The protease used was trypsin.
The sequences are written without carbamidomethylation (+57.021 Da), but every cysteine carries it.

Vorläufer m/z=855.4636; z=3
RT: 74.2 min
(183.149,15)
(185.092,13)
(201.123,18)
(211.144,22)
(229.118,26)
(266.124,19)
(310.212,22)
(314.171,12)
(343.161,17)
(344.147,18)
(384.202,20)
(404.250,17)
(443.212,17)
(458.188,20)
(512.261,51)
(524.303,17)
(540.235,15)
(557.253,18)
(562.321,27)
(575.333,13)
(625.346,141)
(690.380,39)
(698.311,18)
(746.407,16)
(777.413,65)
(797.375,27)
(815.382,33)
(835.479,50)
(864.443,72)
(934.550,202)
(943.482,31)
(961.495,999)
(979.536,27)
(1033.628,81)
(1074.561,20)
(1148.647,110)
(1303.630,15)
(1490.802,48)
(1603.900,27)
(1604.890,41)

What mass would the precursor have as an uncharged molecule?
2563.369 Da, obtained as 3 × (m/z − 1.00728).

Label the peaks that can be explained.
404.250 → y4
562.321 → y6 +GT
690.380 → y8 +GA
777.413 → y9 +S
864.443 → y10 +S
961.495 → y11 +P
384.202 → b3 +FVH
512.261 → b4 +Q
625.346 → b5 +L
835.479 → b7 +PL
934.550 → b8 +V
1033.628 → b9 +V
1148.647 → b10 +D
1490.802 → b13 +LDN
1603.900 → b14 +I
943.482 → y11-H2O
183.149 → LP-CO internal
185.092 → PS internal
201.123 → DL-CO internal
211.144 → LP internal
229.118 → DL internal
266.124 → HQ internal
310.212 → PLV internal
314.171 → VVD internal
343.161 → LDN internal
344.147 → DLD internal
443.212 → VDLD internal
458.188 → DLDN internal
1604.890 → b14 isotope

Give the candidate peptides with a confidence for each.
FVHQLPLVVDLDNIPSSGAGTSAVK (very strong)

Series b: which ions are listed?
b3, b4, b5, b7, b8, b9, b10, b13 and b14.